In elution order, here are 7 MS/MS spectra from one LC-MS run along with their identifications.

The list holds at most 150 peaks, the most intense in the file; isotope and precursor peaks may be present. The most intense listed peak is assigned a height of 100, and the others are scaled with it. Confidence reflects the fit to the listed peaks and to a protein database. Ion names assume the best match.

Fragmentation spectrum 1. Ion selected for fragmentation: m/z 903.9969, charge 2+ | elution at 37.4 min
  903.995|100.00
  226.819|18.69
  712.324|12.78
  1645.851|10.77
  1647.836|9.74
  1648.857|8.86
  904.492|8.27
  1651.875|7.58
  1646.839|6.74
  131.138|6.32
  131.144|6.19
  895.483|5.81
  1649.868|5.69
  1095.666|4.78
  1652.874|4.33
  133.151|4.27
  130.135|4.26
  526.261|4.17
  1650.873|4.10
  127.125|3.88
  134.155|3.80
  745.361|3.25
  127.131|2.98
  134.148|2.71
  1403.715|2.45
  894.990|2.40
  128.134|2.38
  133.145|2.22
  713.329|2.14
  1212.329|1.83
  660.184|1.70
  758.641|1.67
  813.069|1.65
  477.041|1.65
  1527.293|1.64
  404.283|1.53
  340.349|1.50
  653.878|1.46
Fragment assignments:
y4	526.261
y6	712.324
y10	1403.715
b1	404.283
b5	1095.666
p-H2O++	894.990
p-NH3++	895.483
p++	903.995
reporter ion	127.125
reporter ion	127.131
reporter ion	128.134
reporter ion	130.135
reporter ion	131.138
reporter ion	131.144
reporter ion	133.145
reporter ion	133.151
reporter ion	134.148
reporter ion	134.155
y6 13C	713.329
p++ 13C	904.492
Top candidate: [+304.2071]-VK[+304.2071]GSDGESYTR
Assignment confidence: 90%
Other contenders: none
Error: +1.3 ppm | Intensity explained: 66%

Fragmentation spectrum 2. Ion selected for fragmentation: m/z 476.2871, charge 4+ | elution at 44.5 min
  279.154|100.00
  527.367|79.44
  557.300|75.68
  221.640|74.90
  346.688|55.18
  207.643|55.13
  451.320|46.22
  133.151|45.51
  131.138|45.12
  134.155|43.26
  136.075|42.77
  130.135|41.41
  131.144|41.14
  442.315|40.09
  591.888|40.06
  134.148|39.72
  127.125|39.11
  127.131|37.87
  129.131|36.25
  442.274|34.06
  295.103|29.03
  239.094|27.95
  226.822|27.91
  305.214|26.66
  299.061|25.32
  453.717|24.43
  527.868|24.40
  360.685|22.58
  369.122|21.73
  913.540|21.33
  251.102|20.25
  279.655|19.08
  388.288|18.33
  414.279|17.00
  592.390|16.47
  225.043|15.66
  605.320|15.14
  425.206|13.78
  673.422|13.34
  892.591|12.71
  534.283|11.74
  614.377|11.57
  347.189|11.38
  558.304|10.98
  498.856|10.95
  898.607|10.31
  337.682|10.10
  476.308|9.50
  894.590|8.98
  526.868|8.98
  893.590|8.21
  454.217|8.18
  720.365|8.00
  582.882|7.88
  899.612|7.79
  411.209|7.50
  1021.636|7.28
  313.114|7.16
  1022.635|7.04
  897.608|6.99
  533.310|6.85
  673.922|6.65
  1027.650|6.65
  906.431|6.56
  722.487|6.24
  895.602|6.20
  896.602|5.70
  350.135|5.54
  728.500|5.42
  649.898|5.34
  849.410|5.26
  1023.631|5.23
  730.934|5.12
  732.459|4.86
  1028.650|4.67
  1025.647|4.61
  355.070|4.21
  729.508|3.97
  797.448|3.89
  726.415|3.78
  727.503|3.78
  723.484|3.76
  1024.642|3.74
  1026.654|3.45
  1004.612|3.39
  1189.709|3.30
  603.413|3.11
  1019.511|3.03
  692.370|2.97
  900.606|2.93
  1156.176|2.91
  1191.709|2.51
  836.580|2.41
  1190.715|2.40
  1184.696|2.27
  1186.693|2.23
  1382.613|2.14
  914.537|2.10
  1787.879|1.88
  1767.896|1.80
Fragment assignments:
y1	451.320
y2++	442.315
y3++	498.856
y4++	527.367
y5++	591.888
y6++	673.422
y7++	730.934
b1	442.274
b1++	221.640
b2	557.300
b2++	279.154
b3	720.365
b3++	360.685
b4	849.410
b4++	425.206
b5	906.431
b5++	453.717
b6	1019.511
b7++	726.415
y5-H2O++	582.882
a1	414.279
a3	692.370
int YEG	350.135
int GLK[+304.2071]	603.413
int EGLK[+304.2071]	732.459
immonium Y	136.075
cleaved tag	305.214
reporter ion	127.125
reporter ion	127.131
reporter ion	129.131
reporter ion	130.135
reporter ion	131.138
reporter ion	131.144
reporter ion	133.151
reporter ion	134.148
reporter ion	134.155
b2++ 13C	279.655
b5++ 13C	454.217
y4++ 13C	527.868
b2 13C	558.304
y5++ 13C	592.390
y6++ 13C	673.922
Top candidate: [+304.2071]-HDYEGLK[+304.2071]K[+304.2071]
Assignment confidence: 99%
Other contenders: none
Error: +0.0 ppm | Intensity explained: 66%

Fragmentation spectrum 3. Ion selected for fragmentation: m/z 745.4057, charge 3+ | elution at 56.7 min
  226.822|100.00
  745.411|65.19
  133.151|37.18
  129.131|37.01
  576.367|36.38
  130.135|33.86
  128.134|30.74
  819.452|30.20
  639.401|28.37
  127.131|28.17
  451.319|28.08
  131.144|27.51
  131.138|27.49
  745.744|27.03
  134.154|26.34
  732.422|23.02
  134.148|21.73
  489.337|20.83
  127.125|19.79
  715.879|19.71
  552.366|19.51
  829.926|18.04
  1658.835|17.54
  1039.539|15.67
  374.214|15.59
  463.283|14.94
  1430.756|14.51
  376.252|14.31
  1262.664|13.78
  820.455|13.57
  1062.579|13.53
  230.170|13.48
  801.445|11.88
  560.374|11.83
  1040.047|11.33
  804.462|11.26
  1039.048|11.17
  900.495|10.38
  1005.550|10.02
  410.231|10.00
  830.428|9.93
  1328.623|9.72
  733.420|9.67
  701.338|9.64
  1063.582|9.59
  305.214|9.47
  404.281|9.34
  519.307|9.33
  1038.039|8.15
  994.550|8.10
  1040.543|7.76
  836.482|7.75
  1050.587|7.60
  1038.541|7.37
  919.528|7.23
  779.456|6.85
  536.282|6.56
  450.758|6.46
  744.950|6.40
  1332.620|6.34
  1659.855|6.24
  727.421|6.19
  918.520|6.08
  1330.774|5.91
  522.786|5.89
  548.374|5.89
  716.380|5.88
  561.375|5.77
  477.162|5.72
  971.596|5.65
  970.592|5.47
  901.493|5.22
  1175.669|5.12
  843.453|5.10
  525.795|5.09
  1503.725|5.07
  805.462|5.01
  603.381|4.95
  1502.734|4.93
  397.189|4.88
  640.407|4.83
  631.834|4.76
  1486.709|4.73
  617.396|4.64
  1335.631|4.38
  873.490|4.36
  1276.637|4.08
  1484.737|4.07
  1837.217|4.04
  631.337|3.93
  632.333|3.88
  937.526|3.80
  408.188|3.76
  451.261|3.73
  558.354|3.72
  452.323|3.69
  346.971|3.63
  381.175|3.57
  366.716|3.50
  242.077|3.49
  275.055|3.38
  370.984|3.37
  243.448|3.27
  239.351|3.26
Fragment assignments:
y3	374.214
y6	1050.587
y6++	525.795
y8	1262.664
y8++	631.834
y10	1430.756
y10++	715.879
y12	1658.835
y12++	829.926
b1	376.252
b2	463.283
b3	576.367
b5	804.462
b11++	873.490
b3-H2O	558.354
a3	548.374
p+++	745.411
int PAPD	381.175
int PMPA	397.189
cleaved tag	305.214
reporter ion	127.125
reporter ion	127.131
reporter ion	128.134
reporter ion	129.131
reporter ion	130.135
reporter ion	131.138
reporter ion	131.144
reporter ion	133.151
reporter ion	134.148
reporter ion	134.154
y8++ 13C	632.333
y10++ 13C	716.380
p+++ 13C	745.744
b5 13C	805.462
y12++ 13C	830.428
Top candidate: [+304.2071]-ASIPMPAPDK[+304.2071]EDAQR
Assignment confidence: 90%
Other contenders: none
Error: -3.1 ppm | Intensity explained: 48%
Likely interfering peptide: [+304.2071]-AIAGDSVSGLGTGGM[+15.9949]STK[+304.2071] (3+), giving y1 451.319, b2 489.337, y2 552.366, b3 560.374, b4 617.396, y3 639.401, b5 732.422, b6 819.452, y5 843.453, b7 918.520, b8 1005.550, b9 1062.579

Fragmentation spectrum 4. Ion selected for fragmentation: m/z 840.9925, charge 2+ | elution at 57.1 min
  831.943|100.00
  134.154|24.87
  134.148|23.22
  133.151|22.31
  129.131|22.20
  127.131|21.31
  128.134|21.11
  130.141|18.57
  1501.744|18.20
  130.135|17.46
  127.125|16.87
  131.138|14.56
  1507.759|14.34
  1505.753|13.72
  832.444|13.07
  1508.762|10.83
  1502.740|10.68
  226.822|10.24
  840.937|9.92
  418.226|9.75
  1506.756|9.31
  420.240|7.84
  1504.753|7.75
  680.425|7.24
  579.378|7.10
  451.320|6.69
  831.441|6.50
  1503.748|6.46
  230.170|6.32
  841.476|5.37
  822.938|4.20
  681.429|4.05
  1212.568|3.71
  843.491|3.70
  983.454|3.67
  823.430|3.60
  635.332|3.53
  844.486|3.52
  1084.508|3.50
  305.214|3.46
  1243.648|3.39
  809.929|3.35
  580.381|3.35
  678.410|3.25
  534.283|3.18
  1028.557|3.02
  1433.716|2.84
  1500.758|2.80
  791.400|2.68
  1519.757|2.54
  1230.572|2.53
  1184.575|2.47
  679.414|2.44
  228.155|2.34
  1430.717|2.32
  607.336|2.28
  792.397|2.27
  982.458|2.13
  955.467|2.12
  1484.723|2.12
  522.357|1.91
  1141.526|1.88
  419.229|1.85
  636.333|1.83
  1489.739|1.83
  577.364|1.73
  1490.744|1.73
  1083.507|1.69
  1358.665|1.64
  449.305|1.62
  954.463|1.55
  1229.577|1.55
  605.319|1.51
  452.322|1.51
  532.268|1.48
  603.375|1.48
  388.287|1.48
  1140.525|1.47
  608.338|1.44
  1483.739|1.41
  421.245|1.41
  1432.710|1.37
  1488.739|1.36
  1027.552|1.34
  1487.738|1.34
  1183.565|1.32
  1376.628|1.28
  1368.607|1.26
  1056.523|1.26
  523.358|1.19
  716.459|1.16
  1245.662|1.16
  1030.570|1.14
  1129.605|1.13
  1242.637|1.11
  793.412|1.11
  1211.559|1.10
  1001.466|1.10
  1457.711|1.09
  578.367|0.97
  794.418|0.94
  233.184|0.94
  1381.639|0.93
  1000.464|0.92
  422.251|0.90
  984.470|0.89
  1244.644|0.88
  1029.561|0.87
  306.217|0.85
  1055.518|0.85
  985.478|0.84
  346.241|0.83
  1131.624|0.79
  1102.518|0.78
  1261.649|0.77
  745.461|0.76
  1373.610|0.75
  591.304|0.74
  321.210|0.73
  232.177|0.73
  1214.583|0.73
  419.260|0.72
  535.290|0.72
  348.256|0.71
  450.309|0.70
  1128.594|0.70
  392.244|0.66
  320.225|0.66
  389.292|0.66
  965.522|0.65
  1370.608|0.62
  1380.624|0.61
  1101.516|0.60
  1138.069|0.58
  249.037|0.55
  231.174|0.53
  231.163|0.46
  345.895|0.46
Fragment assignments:
y1	451.320
y7	965.522
b1	419.260
b3	603.375
b4	716.459
y9-H2O	1131.624
cleaved tag	305.214
reporter ion	127.125
reporter ion	127.131
reporter ion	128.134
reporter ion	129.131
reporter ion	130.135
reporter ion	130.141
reporter ion	131.138
reporter ion	133.151
reporter ion	134.148
reporter ion	134.154
cleaved tag 13C	306.217
y1 13C	452.322
Top candidate: [+304.2071]-NLALGAGAEEK[+304.2071]
Assignment confidence: 90%
Other contenders: none
Error: +0.1 ppm | Intensity explained: 33%

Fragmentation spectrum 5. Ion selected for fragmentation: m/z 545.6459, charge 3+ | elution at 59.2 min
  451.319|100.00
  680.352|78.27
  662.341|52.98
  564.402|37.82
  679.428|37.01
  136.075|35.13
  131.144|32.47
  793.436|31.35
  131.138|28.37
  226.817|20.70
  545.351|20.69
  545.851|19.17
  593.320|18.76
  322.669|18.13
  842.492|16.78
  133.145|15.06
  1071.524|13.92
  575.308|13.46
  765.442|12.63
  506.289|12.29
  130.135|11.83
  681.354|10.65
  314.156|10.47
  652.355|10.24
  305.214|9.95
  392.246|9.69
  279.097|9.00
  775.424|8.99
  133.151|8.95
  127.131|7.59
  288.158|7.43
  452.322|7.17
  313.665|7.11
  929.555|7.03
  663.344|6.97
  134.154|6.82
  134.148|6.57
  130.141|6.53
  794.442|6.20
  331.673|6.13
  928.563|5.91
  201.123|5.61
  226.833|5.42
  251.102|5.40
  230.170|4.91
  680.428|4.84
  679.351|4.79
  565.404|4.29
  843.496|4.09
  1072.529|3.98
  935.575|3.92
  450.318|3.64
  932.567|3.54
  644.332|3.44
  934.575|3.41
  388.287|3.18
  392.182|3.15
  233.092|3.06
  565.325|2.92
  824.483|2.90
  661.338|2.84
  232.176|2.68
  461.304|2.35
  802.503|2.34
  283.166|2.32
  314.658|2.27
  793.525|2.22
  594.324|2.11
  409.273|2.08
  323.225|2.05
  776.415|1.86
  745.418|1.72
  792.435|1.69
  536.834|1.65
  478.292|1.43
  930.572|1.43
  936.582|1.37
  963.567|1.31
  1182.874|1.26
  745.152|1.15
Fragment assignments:
y1	451.319
y2	564.402
y3	679.428
y4	842.492
y5++	478.292
y7++	565.325
b1	392.246
b2	506.289
b3	593.320
b4	680.352
b5	793.436
b7	1071.524
y4-H2O	824.483
b3-H2O	575.308
b4-H2O	662.341
b5-H2O	775.424
b5-NH3	776.415
a4	652.355
a5	765.442
int SI	201.123
int YD-CO	251.102
int YD	279.097
int IYD	392.182
immonium Y	136.075
cleaved tag	305.214
reporter ion	127.131
reporter ion	130.135
reporter ion	130.141
reporter ion	131.138
reporter ion	131.144
reporter ion	133.145
reporter ion	133.151
reporter ion	134.148
reporter ion	134.154
y1 13C	452.322
y2 13C	565.404
b3 13C	594.324
b4-H2O 13C	663.344
y3 13C	680.428
b4 13C	681.354
b5 13C	794.442
y4 13C	843.496
b7 13C	1072.529
Top candidate: [+304.2071]-SNSSIYDIK[+304.2071]
Assignment confidence: 99%
Other contenders: none
Error: -0.8 ppm | Intensity explained: 78%

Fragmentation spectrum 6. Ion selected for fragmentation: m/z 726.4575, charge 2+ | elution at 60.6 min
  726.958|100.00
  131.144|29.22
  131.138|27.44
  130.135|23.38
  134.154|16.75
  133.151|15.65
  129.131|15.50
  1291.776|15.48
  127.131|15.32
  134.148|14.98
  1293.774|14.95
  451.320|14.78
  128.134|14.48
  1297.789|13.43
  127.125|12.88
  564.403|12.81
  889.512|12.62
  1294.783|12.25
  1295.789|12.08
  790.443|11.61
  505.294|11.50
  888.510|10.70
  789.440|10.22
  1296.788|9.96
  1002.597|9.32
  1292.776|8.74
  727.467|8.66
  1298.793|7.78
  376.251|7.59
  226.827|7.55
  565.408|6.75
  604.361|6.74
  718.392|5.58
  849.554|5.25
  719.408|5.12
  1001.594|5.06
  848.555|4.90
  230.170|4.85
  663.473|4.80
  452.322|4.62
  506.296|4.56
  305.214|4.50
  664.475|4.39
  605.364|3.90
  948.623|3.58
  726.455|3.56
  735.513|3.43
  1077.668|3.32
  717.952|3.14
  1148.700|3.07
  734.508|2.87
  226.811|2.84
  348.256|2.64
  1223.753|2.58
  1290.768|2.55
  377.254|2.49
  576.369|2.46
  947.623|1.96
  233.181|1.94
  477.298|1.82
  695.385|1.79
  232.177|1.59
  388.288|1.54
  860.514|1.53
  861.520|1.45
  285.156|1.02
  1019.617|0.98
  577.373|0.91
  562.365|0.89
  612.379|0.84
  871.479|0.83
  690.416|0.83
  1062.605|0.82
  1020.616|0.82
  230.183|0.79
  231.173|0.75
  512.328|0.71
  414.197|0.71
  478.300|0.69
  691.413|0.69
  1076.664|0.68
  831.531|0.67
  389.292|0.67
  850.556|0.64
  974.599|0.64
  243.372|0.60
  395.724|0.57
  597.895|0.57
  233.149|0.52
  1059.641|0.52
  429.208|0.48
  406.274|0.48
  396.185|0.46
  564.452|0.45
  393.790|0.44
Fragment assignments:
y1	451.320
y2	564.403
y3	663.473
y4	734.508
y5	848.555
y6	947.623
y7	1076.664
b1	376.251
b2	505.294
b3	604.361
b5	789.440
b6	888.510
b7	1001.594
y5-NH3	831.531
y7-NH3	1059.641
b6-NH3	871.479
a1	348.256
a2	477.298
a3	576.369
a6	860.514
p++	726.455
int VNA	285.156
int EVNA	414.197
cleaved tag	305.214
reporter ion	127.125
reporter ion	127.131
reporter ion	128.134
reporter ion	129.131
reporter ion	130.135
reporter ion	131.138
reporter ion	131.144
reporter ion	133.151
reporter ion	134.148
reporter ion	134.154
b1 13C	377.254
y1 13C	452.322
a2 13C	478.300
b2 13C	506.296
y2 13C	565.408
a3 13C	577.373
b3 13C	605.364
y5 13C	849.554
y5 13C2	850.556
a6 13C	861.520
Top candidate: [+304.2071]-AEVNAVLK[+304.2071]
Assignment confidence: 99%
Other contenders: none
Error: -0.0 ppm | Intensity explained: 52%

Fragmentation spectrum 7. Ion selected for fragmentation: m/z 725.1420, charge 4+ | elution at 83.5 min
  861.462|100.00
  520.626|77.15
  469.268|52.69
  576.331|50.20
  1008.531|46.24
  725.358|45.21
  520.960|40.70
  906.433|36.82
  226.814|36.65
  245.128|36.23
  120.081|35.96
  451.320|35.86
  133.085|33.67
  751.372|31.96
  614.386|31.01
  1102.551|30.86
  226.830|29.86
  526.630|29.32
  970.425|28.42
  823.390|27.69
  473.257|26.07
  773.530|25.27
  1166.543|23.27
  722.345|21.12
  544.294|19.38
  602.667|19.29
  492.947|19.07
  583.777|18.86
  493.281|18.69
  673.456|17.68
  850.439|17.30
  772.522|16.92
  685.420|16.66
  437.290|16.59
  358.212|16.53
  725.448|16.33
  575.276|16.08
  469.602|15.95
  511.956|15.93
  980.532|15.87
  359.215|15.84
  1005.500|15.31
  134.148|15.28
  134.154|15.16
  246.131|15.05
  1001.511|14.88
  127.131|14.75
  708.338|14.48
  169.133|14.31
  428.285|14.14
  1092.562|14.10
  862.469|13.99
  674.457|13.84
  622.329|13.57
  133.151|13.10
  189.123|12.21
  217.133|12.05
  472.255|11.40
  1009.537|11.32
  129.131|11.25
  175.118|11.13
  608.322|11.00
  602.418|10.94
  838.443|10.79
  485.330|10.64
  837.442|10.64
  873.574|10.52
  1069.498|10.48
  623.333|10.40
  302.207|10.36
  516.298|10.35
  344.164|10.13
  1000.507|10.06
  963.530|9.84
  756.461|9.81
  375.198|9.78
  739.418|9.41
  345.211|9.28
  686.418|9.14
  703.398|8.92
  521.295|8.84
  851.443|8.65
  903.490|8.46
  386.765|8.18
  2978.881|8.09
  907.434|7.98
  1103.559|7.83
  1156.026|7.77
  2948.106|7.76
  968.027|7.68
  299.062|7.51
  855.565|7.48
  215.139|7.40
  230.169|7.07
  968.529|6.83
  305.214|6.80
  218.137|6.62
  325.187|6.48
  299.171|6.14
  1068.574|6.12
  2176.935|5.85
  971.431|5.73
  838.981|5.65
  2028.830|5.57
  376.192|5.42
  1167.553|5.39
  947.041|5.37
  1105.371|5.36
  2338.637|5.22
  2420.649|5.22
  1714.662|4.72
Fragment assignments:
y1	175.118
y3	376.192
y5	622.329
y6	751.372
y7	850.439
y8	963.530
y9	1092.562
b7++	703.398
b7+++	469.268
b8+++	492.947
b9+++	526.630
b10++	838.981
b11++	903.490
b11+++	602.667
y8-H2O++	473.257
immonium F	120.081
cleaved tag	305.214
reporter ion	127.131
reporter ion	129.131
reporter ion	133.151
reporter ion	134.148
reporter ion	134.154
b7+++ 13C	469.602
b8+++ 13C	493.281
y5 13C	623.333
y7 13C	851.443
Top candidate: [+304.2071]-LK[+304.2071]TSHDDATVEELVEFVNSR
Assignment confidence: 99%
Other contenders: none
Error: -1.3 ppm | Intensity explained: 23%
Likely interfering peptide: [+304.2071]-GVDLGDFPVM[+15.9949]TFAEAER (3+), giving y3 375.198, y5 575.276, b3 576.331, y6 722.345, y7 823.390, b6 861.462, y8 970.425, b7 1008.531, y9 1069.498, y10 1166.543

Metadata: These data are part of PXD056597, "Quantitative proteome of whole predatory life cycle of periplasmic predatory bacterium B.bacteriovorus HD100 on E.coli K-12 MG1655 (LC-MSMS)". The biological source of the sample is Bdellovibrio bacteriovorus HD100. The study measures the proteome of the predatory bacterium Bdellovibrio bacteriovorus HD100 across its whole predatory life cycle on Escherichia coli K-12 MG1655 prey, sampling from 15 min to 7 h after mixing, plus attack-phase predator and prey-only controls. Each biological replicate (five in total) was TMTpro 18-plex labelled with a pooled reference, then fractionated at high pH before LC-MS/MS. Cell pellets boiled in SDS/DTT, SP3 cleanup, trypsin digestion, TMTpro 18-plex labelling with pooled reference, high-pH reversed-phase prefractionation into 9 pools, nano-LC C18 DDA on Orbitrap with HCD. Peptides were produced with trypsin as the protease. The instrument used was Orbitrap Fusion Lumos.